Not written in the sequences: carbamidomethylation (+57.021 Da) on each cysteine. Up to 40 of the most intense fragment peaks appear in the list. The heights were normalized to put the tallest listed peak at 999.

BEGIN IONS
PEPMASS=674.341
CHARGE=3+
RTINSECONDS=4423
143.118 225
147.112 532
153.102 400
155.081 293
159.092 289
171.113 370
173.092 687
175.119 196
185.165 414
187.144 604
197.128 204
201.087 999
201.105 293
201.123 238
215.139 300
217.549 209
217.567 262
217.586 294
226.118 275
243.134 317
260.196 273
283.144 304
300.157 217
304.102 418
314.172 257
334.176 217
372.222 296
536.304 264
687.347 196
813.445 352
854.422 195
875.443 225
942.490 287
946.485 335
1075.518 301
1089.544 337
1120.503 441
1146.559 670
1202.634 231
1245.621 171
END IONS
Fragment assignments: y1 at 147.112 | y12 at 1245.621 | y16(2+) at 854.422 | b2 at 201.087 | b3 at 314.172 | b8 at 875.443 | b9 at 946.485 | b10 at 1075.518 | b11 at 1146.559 | a2 at 173.092 | int YGL at 334.176
Top candidate: AELEYGLVAEAEAEAAEKK
Confidence in the match: 90%
PTMs: none | Formula: C88H141N21O33 | Cleavages seen: 8 of 18 | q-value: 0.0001 | From protein: Pro-opiomelanocortin (POMC, P01190) | Residues: 196-214

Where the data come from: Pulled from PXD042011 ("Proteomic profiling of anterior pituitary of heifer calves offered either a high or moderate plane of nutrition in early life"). This sample is of Bos taurus origin. The sample: material: anterior pituitary; treatment: high plane of nutrition; time: 21 weeks of age. Digestion: trypsin. Setup: Q Exactive HF, HCD.